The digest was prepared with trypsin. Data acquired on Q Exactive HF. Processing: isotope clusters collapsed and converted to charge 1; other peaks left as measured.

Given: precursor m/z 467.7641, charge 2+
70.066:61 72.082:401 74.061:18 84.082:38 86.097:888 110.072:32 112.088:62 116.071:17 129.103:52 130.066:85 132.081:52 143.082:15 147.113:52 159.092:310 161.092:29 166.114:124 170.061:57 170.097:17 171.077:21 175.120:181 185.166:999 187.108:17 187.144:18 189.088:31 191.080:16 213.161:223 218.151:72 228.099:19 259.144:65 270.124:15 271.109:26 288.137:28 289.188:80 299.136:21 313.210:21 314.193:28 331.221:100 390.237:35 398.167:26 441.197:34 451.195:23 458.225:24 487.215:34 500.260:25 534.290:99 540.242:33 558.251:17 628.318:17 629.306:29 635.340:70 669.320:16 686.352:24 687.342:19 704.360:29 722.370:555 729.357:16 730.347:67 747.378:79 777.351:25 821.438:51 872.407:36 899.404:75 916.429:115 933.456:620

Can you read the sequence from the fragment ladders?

A neutral mass of 933.514 Da follows from the precursor at m/z 467.7641 with charge 2+.

y series, C-terminal end first, starting from the mass of water plus a proton (19.018):
y1 147.113: +128.095 = K
y2 218.151: +71.038 = A
y3 289.188: +71.037 = A
y4 390.237: +101.049 = T
y6 534.290: +144.053 = a gap that may be G + S (this step gives no order)
y7 635.340: +101.050 = T
y8 722.370: +87.030 = S
y9 821.438: +99.068 = V
What is left from the last y ion to MH+: 113.08 = L/I

Result: LVST{144.053}TAAK, incomplete where a mass is shown. Read L as L or I.

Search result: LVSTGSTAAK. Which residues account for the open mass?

144.053 Da is GS, whose residues add up to 144.053.
Total: 933.513 Da calculated, 933.514 Da from the precursor.

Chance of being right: 99%
Peak identities: immonium V 72.082, immonium T 74.061, immonium K-NH3 84.082, immonium L/I 86.097, y_1-H2O 129.103, int. AA 143.082, y_1 147.113, int. ST-CO 161.092, int. ST-H2O 171.077, a_2 185.166, int. VS 187.108, int. ST 189.088, b_2 213.161, y_2 218.151, y_3 289.188, y_4 390.237, y_6 534.290, y_7 635.340, y_8-H2O 704.360, y_8 722.370, y_9 821.438